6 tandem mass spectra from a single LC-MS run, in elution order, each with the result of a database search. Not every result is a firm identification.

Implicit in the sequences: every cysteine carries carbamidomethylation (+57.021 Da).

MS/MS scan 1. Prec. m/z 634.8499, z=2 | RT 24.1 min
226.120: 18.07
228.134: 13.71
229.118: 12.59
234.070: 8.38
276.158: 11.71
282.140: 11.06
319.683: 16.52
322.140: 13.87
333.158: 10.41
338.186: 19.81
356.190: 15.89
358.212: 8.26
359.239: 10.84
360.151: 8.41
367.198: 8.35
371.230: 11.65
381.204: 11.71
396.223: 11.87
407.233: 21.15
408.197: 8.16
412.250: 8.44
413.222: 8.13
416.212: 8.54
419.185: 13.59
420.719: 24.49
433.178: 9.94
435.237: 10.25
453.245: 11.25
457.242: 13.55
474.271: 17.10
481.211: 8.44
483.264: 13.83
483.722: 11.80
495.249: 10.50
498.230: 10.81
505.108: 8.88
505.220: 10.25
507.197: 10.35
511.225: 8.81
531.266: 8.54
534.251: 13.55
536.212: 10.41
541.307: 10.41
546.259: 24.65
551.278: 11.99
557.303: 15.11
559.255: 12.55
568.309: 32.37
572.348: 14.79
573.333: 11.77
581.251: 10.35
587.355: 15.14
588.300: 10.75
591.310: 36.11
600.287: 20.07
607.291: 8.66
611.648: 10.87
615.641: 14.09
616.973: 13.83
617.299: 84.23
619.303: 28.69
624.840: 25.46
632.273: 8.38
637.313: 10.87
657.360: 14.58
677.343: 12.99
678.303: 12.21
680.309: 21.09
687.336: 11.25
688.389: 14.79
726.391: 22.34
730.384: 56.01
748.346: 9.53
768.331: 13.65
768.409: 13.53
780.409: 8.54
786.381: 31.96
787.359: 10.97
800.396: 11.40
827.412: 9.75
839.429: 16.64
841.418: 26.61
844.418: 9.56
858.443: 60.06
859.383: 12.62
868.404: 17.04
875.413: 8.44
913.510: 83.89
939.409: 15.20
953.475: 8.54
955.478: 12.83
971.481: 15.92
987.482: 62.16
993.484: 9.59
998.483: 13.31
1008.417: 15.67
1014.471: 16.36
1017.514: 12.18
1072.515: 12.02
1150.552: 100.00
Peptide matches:
1. NLQPGATLQAQK: fairly confident, 90%
Chemical formula: C54H93N17O18
Explained peaks: [(228.134, "b2"), (338.186, "b3-H2O"), (356.190, "b3"), (435.237, "b4-H2O"), (453.245, "b4"), (457.242, "y4-NH3"), (474.271, "y4"), (587.355, "y5"), (688.389, "y6"), (913.510, "y9")]

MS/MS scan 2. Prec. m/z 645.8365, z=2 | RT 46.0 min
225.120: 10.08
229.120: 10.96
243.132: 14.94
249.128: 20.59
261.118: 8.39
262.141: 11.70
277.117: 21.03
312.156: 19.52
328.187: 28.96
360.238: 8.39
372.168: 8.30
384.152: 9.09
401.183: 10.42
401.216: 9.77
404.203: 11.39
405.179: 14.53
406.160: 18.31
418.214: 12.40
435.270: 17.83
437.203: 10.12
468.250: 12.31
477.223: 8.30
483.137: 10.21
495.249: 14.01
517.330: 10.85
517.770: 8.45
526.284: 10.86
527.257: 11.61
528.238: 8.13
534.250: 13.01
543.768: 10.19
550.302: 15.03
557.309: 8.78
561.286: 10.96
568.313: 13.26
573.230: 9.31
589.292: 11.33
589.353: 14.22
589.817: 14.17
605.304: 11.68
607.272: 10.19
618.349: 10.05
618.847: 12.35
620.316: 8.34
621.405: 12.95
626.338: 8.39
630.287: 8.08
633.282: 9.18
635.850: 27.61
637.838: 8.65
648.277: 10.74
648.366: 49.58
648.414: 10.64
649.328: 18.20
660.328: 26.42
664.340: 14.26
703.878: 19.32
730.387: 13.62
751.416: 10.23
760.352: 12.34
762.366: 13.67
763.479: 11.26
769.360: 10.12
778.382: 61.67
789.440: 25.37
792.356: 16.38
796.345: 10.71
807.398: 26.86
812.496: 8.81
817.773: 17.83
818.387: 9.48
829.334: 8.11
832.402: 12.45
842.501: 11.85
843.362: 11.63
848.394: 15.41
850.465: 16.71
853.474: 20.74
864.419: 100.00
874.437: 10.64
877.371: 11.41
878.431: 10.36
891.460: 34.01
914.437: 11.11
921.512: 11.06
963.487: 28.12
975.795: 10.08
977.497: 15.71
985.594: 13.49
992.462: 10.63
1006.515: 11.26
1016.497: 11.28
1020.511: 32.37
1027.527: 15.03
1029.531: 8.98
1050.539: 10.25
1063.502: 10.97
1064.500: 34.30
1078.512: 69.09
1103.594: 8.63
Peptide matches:
1. VLDVGFQDELR: confident, 99%
Chemical formula: C57H91N15O19
Explained peaks: [(328.187, "b3"), (404.203, "y6++"), (660.328, "y5"), (807.398, "y6"), (864.419, "y7"), (874.437, "b8"), (963.487, "y8"), (1078.512, "y9")]

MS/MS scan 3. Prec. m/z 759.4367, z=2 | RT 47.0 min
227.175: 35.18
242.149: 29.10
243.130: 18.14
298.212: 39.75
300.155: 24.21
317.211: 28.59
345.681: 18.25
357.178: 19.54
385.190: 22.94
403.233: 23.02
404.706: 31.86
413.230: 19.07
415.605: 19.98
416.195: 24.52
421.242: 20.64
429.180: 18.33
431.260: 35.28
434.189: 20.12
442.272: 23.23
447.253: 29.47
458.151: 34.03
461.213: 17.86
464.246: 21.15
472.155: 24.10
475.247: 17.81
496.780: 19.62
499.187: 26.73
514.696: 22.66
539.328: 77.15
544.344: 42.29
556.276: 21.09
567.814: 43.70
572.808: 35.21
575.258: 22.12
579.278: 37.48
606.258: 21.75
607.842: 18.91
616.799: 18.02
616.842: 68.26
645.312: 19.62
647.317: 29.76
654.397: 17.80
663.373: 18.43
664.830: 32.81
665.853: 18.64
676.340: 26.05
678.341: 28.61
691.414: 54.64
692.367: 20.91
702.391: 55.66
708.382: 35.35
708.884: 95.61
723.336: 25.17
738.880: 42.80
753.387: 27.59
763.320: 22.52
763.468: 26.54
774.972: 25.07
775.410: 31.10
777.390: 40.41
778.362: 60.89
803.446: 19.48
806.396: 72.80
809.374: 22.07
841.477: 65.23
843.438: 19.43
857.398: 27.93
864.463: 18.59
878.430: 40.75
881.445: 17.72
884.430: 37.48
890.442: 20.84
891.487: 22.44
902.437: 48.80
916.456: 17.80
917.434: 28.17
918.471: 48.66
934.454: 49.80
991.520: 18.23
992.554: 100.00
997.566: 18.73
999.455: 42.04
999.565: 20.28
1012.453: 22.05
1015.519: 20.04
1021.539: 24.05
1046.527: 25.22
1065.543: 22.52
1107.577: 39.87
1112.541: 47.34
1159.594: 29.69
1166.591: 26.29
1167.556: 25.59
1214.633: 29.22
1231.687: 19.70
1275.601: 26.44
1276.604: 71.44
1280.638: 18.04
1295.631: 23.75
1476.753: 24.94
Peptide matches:
1. LLALDPLNDVHVAK: fairly confident, 90%
Chemical formula: C69H116N18O20
Explained peaks: [(227.175, "b2"), (298.212, "b3"), (496.780, "y9++"), (992.554, "y9"), (1107.577, "y10")]

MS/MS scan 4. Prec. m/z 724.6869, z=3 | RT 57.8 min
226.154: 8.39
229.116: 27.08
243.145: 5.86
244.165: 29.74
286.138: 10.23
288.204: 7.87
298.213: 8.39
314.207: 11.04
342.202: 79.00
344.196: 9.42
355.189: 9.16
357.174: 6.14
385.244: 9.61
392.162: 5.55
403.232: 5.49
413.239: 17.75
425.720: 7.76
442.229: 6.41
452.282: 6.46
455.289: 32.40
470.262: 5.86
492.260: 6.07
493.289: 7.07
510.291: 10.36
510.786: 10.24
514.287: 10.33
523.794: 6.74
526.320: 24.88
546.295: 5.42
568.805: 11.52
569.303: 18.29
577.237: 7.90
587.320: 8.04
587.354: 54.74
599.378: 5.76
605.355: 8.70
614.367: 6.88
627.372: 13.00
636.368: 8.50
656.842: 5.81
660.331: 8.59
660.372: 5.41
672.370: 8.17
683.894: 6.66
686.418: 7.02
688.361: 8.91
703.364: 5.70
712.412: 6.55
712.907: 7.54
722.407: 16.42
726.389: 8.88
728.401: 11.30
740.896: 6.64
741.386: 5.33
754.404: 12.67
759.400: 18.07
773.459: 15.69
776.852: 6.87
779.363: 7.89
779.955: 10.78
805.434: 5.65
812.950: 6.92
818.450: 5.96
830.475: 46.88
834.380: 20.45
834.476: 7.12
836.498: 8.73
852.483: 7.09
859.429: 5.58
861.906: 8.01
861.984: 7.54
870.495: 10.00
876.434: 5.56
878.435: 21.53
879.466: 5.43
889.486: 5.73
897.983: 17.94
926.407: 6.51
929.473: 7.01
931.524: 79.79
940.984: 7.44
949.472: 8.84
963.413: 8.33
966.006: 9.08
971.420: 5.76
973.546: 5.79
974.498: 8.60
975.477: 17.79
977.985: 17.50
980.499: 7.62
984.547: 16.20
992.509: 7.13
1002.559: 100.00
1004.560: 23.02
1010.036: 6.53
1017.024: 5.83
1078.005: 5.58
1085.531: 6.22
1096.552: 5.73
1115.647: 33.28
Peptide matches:
1. GSM(ox)PFMWEQVVDLTYKPK: tentative, 45%
2. GSMPFM(ox)WEQVVDLTYKPK: doubtful, 15%
3. another sequence or form: tentative, 40%
Explained peaks (best match): [(226.154, "y2-H2O"), (244.165, "y2"), (587.320, "y10-NH3++"), (636.368, "y5"), (660.372, "y11++"), (940.984, "y15++")]

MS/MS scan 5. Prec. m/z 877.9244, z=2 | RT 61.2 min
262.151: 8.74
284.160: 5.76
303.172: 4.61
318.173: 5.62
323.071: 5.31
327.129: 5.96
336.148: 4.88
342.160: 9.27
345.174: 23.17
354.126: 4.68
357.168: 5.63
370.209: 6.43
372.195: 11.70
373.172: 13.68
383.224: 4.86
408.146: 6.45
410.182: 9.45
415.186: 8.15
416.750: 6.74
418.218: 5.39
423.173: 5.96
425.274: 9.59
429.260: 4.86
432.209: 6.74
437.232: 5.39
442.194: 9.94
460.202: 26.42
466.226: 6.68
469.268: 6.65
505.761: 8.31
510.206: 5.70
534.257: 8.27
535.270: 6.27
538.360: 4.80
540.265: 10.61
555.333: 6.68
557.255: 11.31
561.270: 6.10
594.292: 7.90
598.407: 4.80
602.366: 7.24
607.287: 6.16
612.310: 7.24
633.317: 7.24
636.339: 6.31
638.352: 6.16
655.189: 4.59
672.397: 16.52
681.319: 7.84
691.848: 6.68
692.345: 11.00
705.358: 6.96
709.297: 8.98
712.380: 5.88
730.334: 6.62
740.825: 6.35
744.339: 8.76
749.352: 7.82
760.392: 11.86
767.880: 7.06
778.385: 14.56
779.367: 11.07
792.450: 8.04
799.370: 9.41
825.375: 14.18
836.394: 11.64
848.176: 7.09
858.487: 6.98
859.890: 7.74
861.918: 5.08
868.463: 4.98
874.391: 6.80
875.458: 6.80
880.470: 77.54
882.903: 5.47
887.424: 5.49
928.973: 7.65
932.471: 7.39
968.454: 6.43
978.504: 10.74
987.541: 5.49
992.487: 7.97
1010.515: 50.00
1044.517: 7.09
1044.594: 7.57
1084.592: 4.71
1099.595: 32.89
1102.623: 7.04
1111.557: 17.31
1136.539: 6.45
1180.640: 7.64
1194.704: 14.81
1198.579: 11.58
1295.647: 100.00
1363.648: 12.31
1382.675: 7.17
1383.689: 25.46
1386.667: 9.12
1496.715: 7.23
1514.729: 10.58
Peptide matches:
1. DSGLSPSTPLYSMMLR: fairly confident, 90%
Chemical formula: C75H123N19O25S2
Explained peaks: [(345.174, "a4"), (373.172, "b4"), (432.209, "a5"), (442.194, "b5-H2O"), (460.202, "b5"), (505.761, "y8++"), (557.255, "b6"), (691.848, "y12++"), (692.345, "y12++ iso1"), (1010.515, "y8"), (1111.557, "y9"), (1198.579, "y10"), (1295.647, "y11"), (1382.675, "y12")]

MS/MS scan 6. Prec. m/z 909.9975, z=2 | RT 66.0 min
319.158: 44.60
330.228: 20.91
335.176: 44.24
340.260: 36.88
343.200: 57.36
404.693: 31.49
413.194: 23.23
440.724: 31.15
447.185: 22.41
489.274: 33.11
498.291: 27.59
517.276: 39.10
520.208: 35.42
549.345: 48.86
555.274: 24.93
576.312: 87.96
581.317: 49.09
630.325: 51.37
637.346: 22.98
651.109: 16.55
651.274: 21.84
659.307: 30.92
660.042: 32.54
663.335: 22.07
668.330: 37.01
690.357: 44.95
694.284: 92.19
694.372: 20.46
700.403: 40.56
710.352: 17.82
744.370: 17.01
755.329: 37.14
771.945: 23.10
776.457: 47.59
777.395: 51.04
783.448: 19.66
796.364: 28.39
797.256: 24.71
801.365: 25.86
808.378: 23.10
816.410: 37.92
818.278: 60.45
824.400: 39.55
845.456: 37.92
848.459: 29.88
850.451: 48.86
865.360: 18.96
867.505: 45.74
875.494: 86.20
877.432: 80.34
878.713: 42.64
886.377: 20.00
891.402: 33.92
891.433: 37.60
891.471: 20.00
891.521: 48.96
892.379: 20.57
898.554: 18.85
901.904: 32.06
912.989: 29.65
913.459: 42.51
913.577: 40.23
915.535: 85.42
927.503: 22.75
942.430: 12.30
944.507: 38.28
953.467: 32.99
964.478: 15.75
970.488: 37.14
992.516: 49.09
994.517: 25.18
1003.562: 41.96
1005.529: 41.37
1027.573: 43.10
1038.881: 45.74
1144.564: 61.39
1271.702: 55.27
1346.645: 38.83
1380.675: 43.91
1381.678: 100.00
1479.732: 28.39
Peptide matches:
1. LLLVDFDQVSLSSLNR: fairly confident, 90%
Chemical formula: C81H135N21O26
Explained peaks: [(340.260, "b3"), (489.274, "y4"), (576.312, "y5"), (875.494, "y8"), (944.507, "b8"), (1003.562, "y9"), (1380.675, "y12"), (1479.732, "y13")]

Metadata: The sample is from Arabidopsis thaliana. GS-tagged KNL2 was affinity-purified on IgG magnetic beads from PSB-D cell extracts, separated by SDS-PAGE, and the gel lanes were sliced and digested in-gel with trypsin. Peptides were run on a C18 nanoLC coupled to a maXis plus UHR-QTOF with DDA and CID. For digestion, trypsin was used. Mass spectrometer: maXis.